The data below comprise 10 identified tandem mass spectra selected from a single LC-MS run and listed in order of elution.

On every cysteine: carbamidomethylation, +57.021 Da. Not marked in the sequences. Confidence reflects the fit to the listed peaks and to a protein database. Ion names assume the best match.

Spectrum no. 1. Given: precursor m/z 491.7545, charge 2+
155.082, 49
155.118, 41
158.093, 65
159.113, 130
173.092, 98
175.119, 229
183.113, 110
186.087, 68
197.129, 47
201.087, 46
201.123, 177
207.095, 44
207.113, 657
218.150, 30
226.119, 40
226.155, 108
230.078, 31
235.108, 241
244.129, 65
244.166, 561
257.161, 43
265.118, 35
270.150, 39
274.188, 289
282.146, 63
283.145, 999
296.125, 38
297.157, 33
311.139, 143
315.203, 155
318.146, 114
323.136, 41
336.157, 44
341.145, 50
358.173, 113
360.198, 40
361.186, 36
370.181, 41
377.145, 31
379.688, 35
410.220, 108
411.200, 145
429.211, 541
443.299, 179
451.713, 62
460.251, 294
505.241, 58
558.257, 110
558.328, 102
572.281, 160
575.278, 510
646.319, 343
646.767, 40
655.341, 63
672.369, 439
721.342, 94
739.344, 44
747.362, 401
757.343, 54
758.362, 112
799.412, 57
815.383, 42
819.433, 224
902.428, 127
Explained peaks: y2 244.17, y3 315.20, y4 443.30, y5 558.33, y6 672.37, y7 819.43, y7^2 410.22, b2 311.14, b6 739.34, b6^2 370.18, y2-H2O 226.16, y6-NH3 655.34, b6-H2O 721.34, a2 283.15, int(NDK) 358.17, int(FND) 377.15, int(NDKA) 429.21, int(FNDK) 505.24
Proposed sequence: YFNDKAPK
Confidence: secure, 99%
Elemental formula: C46H67N11O13 | Mass error: +2.5 ppm | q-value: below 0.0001 | Protein match: NDP-polyphosphate phosphotransferase 3 (SPO1727, Q5LSN8) | Observed mass: 981.494 Da

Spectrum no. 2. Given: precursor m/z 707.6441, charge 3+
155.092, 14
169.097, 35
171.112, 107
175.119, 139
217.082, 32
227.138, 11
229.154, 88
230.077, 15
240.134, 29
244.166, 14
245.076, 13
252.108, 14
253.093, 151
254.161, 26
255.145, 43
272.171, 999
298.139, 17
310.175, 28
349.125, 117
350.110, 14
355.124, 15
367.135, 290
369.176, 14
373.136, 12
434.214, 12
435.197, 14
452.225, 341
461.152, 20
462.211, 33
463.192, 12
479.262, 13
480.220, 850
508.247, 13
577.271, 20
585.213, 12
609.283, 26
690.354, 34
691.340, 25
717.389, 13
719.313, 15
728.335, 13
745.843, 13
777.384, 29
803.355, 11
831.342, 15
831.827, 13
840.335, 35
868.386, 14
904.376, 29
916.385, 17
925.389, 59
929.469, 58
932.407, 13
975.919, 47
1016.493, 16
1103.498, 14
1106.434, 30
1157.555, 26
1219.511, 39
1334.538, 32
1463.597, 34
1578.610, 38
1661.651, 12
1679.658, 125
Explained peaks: y1 175.12, y2 272.17, y6 719.31, y12^2 745.84, y13^2 803.36, y16^2 975.92, b2 171.11, b16^2 925.39, y2-H2O 254.16, y2-NH3 255.15, b4-H2O 369.18, b16-H2O^2 916.39, a3 244.17, int(DRY) 435.20, int(TDED) 461.15
Proposed sequence: AVTDEDLSDRYHTACDPR
Confidence: probable, 90%
Elemental formula: C86H133N27O34S | Mass error: -5.9 ppm | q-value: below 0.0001 | Protein match: Phospho-2-dehydro-3-deoxyheptonate aldolase (SPO1942, Q5LS28) | Observed mass: 2119.910 Da

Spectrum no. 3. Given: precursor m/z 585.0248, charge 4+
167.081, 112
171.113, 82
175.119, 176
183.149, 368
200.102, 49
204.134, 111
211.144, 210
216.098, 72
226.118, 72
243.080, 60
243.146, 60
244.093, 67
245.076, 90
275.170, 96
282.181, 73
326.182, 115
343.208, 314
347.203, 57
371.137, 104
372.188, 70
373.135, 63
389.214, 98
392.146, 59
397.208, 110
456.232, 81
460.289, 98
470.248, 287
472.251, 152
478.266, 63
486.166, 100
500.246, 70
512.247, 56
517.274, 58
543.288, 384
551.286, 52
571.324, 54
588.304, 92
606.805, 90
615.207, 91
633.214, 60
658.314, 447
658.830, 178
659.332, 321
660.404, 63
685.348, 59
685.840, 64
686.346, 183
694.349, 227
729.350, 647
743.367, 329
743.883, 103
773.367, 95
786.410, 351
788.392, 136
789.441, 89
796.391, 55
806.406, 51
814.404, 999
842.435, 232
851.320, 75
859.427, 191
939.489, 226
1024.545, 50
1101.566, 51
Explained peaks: y2 204.13, y3 275.17, y4 389.21, y5 517.27, y6 588.30, y8 788.39, y9 859.43, y11 1101.57, y11^2 551.29, y13^2 658.83, y14^2 694.35, y15^2 743.88, b5 633.21, b7 851.32, y4-NH3 372.19, y5-NH3 500.25, y12-NH3^2 606.81, y14-H2O^2 685.35, y14-NH3^2 685.84, b2-H2O 243.08, b3-H2O 371.14, b4-H2O 486.17, b5-H2O 615.21, int(QDE) 373.14, int(DEF) 392.15
Proposed sequence: EMQDEFAVASQNKAEAAQNAGK
Confidence: secure, 99%
Elemental formula: C96H153N29O37S | Mass error: -0.1 ppm | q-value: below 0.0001 | Protein match: Acetyl-CoA acetyltransferase (phbA, Q5LXA8) | Observed mass: 2336.070 Da
Looks chimeric with: DRVTVDGAPLADAEPAR [z=3] - y1 175.12, y3 343.21, b4 472.25, y5 543.29, y6 658.31, b6 686.35, y7 729.35, b7 743.37, b8 814.40, y8 842.44, y9 939.49, b10 1024.55

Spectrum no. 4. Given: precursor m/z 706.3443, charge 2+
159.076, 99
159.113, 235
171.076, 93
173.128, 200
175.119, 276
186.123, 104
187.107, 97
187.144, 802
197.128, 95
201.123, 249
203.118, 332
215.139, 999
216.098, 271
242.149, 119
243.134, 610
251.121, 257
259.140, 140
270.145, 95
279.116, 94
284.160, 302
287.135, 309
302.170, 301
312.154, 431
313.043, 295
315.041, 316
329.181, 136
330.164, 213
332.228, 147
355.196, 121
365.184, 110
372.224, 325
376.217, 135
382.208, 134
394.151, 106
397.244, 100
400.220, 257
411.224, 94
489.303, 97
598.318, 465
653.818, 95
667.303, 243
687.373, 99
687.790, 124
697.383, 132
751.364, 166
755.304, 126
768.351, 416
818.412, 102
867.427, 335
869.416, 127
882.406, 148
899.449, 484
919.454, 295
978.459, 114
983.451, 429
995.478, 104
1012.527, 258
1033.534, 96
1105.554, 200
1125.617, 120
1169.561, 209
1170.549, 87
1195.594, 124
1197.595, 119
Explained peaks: y4 376.22, y5 489.30, y7 751.36, y8 882.41, y9 983.45, y11 1169.56, b2 243.13, b3 330.16, y2-NH3 201.12, y8-CH4SO 818.41, y9-CH4SO 919.45, y11-CH4SO 1105.55, b3-H2O 312.15, b4-H2O 411.22, a2 215.14, a3 302.17
Proposed sequence: LESVTMDM[Oxidation]LGTAK
Confidence: secure, 98%
Elemental formula: C58H102N14O22S2 | Mass error: +0.4 ppm | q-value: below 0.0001 | Protein match: Chaperonin GroEL (groEL, Q5LV15) | Observed mass: 1410.674 Da
Looks chimeric with: TLSLQVTGGSTSMK [z=2] - y3 365.18, y7 667.30, y8 768.35, y9 867.43, y10 995.48, y12 1195.59

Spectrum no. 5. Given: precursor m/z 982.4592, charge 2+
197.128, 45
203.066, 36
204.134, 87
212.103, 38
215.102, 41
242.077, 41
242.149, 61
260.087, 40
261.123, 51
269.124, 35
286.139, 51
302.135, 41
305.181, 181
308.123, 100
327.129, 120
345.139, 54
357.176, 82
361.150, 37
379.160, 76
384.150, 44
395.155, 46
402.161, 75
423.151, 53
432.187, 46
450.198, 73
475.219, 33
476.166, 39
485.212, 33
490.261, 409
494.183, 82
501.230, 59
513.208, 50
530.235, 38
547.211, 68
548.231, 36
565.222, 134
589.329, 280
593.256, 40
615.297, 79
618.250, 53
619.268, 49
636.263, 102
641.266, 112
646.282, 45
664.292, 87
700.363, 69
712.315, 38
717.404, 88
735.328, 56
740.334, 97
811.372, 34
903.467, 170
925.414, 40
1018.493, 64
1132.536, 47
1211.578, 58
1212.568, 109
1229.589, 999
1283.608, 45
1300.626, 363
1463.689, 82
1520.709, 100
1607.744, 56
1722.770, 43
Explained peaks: y2 204.13, y3 305.18, y5 490.26, y6 589.33, y8 903.47, y9 1018.49, y10 1132.54, y11 1229.59, y11^2 615.30, y12 1300.63, y13 1463.69, y14 1520.71, y15 1607.74, y16 1722.77, b3 242.15, b4 357.18, b6 501.23, b7 664.29, b8 735.33, y7-NH3 700.36, y11-H2O 1211.58, y11-NH3 1212.57, y12-NH3 1283.61, b7-H2O 646.28, int(DS) 203.07, int(PN) 212.10, int(VD) 215.10, int(DSG-H2O) 242.08, int(DSG) 260.09, int(AVD) 286.14, int(VDS) 302.14, int(SGY) 308.12, int(PND) 327.13, int(SGYA) 379.16, int(DSGY) 423.15, int(PNDW) 513.21, int(PNDWQ) 641.27, int(PNDWQV) 740.33
Proposed sequence: AAVDSGYAPNDWQVGQTGK
Confidence: secure, 99%
Elemental formula: C85H126N24O30 | Mass error: -1.7 ppm | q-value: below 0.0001 | Protein match: Electron transfer flavoprotein subunit alpha (etfA, Q5LVI2) | Observed mass: 1962.904 Da

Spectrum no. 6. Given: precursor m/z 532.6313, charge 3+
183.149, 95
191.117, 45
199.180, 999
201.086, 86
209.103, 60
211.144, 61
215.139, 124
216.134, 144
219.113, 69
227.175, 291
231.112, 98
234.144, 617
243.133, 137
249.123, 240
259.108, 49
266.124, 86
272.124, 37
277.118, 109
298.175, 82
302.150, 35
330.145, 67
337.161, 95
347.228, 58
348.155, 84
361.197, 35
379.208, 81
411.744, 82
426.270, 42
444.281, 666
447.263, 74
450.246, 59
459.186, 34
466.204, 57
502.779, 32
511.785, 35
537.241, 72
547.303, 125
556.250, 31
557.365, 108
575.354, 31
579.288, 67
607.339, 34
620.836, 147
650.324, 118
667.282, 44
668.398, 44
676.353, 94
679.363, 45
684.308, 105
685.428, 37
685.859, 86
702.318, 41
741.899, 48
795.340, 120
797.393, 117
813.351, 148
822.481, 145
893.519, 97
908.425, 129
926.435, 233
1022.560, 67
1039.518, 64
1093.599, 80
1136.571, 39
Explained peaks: y2 234.14, y3 347.23, y4 444.28, y5 557.37, y6 685.43, y7 822.48, y7^2 411.74, y8 893.52, y8^2 447.26, y9 1022.56, y9^2 511.79, y10 1093.60, y10^2 547.30, y11^2 620.84, y13^2 741.90, b2 227.18, b9 1039.52, y2-H2O 216.13, y4-H2O 426.27, y6-NH3 668.40, y9-H2O^2 502.78, y12-H2O^2 676.35, a2 199.18, int(IP-CO) 183.15, int(FA-CO) 191.12, int(AE) 201.09, int(AH) 209.10, int(IP) 211.14, int(LE-CO) 215.14, int(FA) 219.11, int(LE) 243.13, int(EF-CO) 249.12, int(EF-H2O) 259.11, int(HQ) 266.12, int(AEA) 272.12, int(EF) 277.12, int(PIS) 298.18, int(EFA-H2O) 330.15, int(AHQ) 337.16, int(EFA) 348.16, int(HQI) 379.21, int(AHQI) 450.25, int(EAHQ) 466.20
Proposed sequence: LLEFAEAHQIPISK
Confidence: secure, 99%
Elemental formula: C74H118N18O21 | Mass error: +0.1 ppm | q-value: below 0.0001 | Protein match: Argininosuccinate synthase (argG, Q5LWG3) | Observed mass: 1594.872 Da

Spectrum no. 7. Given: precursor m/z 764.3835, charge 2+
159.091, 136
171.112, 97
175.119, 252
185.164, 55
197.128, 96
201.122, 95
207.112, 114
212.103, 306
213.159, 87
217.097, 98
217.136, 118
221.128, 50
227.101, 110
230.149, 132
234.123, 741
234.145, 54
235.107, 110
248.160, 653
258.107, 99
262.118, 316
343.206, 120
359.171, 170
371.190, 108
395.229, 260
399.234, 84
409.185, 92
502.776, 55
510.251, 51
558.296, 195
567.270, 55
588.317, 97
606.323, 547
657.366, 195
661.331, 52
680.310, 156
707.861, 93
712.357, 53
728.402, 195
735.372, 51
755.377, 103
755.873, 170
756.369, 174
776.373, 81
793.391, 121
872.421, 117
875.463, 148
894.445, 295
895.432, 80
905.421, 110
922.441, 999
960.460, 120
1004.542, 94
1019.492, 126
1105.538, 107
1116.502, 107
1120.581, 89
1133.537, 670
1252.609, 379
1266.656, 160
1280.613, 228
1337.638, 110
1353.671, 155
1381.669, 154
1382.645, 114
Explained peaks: y2 248.16, y3 395.23, y5 606.32, y6 735.37, y8 1004.54, y8^2 502.78, y10 1266.66, b2 262.12, b3 409.19, b5 680.31, b6 793.39, b7 922.44, b8 1019.49, b8^2 510.25, b9 1133.54, b9^2 567.27, b10 1280.61, b11 1381.67, y2-H2O 230.15, y5-H2O 588.32, b6-NH3 776.37, b7-NH3 905.42, b9-NH3 1116.50, a2 234.12, a7 894.45, a9 1105.54, a10 1252.61, parent-H2O^2 755.38, parent-NH3^2 755.87, int(PN) 212.10, int(EP) 227.10, int(PNF) 359.17, int(RIE) 399.23, parent-NH3^2 M+1 756.37
Proposed sequence: NFFDRIEPNFTK
Confidence: secure, 99%
Elemental formula: C71H102N18O20 | Mass error: +0.4 ppm | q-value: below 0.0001 | Protein match: Na(+)-translocating NADH-quinone reductase subunit B (nqrB, Q5LLJ0) | Observed mass: 1526.752 Da

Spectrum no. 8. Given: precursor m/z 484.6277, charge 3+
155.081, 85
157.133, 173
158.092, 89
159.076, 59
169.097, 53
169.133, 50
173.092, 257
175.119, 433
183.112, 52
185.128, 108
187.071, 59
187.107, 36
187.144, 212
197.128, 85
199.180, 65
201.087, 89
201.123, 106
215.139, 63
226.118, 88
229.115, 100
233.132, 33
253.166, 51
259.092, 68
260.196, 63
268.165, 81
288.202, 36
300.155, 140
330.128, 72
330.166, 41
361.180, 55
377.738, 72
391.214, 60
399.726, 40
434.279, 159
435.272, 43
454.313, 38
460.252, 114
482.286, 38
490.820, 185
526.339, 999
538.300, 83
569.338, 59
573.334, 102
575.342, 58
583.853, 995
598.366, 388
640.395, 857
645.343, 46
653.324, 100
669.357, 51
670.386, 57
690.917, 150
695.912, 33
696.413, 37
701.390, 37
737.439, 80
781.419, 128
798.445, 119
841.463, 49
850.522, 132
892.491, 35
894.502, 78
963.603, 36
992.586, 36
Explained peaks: y1 175.12, y6 598.37, y7^2 377.74, y8^2 434.28, y9^2 490.82, y10^2 526.34, y11^2 583.85, y12^2 640.40, y13^2 690.92, b2 173.09, y1-NH3 158.09, y7-NH3 737.44, y8-NH3 850.52, y9-NH3 963.60, y11-NH3^2 575.34, b2-H2O 155.08, b3-H2O 268.17, int(AL-CO) 157.13, int(DA-CO) 159.08, int(PA) 169.10, int(AL) 185.13, int(DA) 187.07, int(TL-CO) 187.14, int(TL-H2O) 197.13, int(TL) 215.14, int(LDA) 300.16, int(TLD) 330.17, int(ALLR) 454.31
Proposed sequence: ATLDALLRPALAAR
Confidence: secure, 99%
Elemental formula: C64H114N20O18 | Mass error: -0.5 ppm | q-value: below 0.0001 | Protein match: CAIB/BAIF family protein (SPO2886, Q5LPG2) | Observed mass: 1450.861 Da
Looks chimeric with: VDLNTLPQIVADR [z=3] - y3 361.18, y4 460.25, y5 573.33, y6 701.39, y7 798.45

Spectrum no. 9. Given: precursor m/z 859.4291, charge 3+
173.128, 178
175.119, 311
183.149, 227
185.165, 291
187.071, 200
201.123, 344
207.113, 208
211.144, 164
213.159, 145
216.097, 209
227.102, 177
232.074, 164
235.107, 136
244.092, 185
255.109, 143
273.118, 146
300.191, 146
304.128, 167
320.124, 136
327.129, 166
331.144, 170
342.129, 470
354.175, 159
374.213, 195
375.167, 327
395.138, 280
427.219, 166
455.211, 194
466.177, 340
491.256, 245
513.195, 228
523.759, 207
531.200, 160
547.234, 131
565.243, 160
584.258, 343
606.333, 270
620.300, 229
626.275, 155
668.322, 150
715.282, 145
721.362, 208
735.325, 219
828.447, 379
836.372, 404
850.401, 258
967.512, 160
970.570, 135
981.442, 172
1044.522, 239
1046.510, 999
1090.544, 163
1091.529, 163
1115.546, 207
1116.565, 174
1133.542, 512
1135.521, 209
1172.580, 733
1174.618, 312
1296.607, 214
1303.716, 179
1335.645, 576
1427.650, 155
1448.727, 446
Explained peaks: y1 175.12, y4 374.21, y8 828.45, y10 1044.52, y11 1115.55, y12 1172.58, y13 1335.65, y13^2 668.32, y14 1448.73, b2 187.07, b5 531.20, b5-H2O 513.20, b6-H2O 626.28, int(GNT-H2O) 255.11, int(GNT) 273.12
Proposed sequence: ADENTIIGNTVLYGATDGHLFAAGR
Confidence: probable, 90%
Elemental formula: C112H174N32O38 | Mass error: -0.5 ppm | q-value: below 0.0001 | Protein match: Glutamate synthase [NADPH] large chain (gltB, Q5LLZ6) | Observed mass: 2575.265 Da

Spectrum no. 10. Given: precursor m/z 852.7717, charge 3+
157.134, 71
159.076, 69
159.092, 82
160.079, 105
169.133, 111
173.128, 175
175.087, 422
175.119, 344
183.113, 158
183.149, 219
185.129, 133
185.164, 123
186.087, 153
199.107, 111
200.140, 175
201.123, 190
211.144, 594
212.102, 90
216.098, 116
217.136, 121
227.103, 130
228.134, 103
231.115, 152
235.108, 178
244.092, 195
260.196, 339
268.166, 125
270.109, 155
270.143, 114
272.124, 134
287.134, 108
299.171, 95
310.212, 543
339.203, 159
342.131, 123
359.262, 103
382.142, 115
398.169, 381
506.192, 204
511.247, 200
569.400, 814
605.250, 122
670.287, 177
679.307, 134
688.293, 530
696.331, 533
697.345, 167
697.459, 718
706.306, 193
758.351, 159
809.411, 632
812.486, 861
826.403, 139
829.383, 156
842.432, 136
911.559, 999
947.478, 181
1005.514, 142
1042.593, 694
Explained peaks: y2 260.20, y3 359.26, y5 569.40, y7 697.46, y8 812.49, y9 911.56, y10 1042.59, b2 201.12, b5 605.25, b6 706.31, b2-H2O 183.11, b3-H2O 270.14, b6-H2O 688.29, a2 173.13, int(LA-CO) 157.13, int(PL-CO) 183.15, int(LA) 185.13, int(AN) 186.09, int(TP) 199.11, int(NL-CO) 200.14, int(PL) 211.14, int(DQ-CO) 216.10, int(NL) 228.13, int(MV) 231.12, int(DQ) 244.09, int(PGD) 270.11, int(VDG) 272.12, int(LAN) 299.17, int(PLV) 310.21, int(GAPL) 339.20, int(PGDQ) 398.17, int(PGDQL) 511.25, immonium W 159.09
Proposed sequence: VTSDW[Oxidation]TPGDQLANLMVDGAPLVLK
Confidence: probable, 90%
Elemental formula: C113H182N28O37S | Mass error: -0.3 ppm | Protein match: Propionyl-CoA carboxylase alpha chain (pccA, Q5LUF3) | Observed mass: 2555.293 Da

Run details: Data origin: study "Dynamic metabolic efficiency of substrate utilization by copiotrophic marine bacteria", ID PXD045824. The study's record names Alteromonas macleodii and Ruegeria pomeroyi DSS-3. Recorded for this sample: strain: DSS-3; material: cells; medium: acetate. Proteolytic enzyme: trypsin. Tandem mass spectra were obtained on Orbitrap Fusion.